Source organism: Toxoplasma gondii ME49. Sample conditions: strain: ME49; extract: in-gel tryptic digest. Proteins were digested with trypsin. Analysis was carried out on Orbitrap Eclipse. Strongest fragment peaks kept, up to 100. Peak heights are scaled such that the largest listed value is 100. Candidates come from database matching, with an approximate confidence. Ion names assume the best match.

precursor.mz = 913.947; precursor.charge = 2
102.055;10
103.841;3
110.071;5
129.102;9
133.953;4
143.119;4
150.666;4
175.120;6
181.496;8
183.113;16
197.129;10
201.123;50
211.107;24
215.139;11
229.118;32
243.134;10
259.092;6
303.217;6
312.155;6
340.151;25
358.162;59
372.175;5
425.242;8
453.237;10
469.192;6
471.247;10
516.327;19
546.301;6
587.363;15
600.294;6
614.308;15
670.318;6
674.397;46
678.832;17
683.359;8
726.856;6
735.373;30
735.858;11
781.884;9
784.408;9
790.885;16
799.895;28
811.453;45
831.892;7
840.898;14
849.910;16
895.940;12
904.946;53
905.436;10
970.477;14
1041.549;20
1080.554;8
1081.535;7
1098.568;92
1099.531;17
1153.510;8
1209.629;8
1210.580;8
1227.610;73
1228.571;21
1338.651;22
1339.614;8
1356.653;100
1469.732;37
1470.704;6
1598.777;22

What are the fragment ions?
102.055 a1 | 110.071 imm H | 129.102 y1-H2O | 201.123 a2 | 211.107 b2-H2O | 215.139 internal-EI-CO | 229.118 b2 | 243.134 internal-EI | 259.092 internal-EE | 303.217 y2 | 340.151 b3-H2O | 358.162 b3 | 372.175 internal-EIE | 453.237 b4-H2O | 471.247 b4 | 516.327 y5 | 587.363 y6 | 600.294 b5 | 614.308 y12++ | 670.318 y13-NH3++ | 674.397 y7 | 678.832 y13++ | 726.856 y14-NH3++ | 735.373 y14++ | 790.885 y15-H2O++ | 799.895 y15++ | 811.453 y8 | 831.892 b16-H2O++ | 840.898 b16++ | 904.946 parent-H2O++ | 905.436 parent-NH3++ | 1041.549 y10 | 1080.554 y11-H2O | 1081.535 y11-NH3 | 1098.568 y11 | 1153.510 b10 | 1210.580 y12-NH3 | 1227.610 y12 | 1338.651 y13-H2O | 1339.614 y13-NH3 | 1356.653 y13 | 1469.732 y14 | 1598.777 y15

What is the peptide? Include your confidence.
EVEIEEGETHSAGGVRK
Match probability: 0.99
Lower-ranked matches: none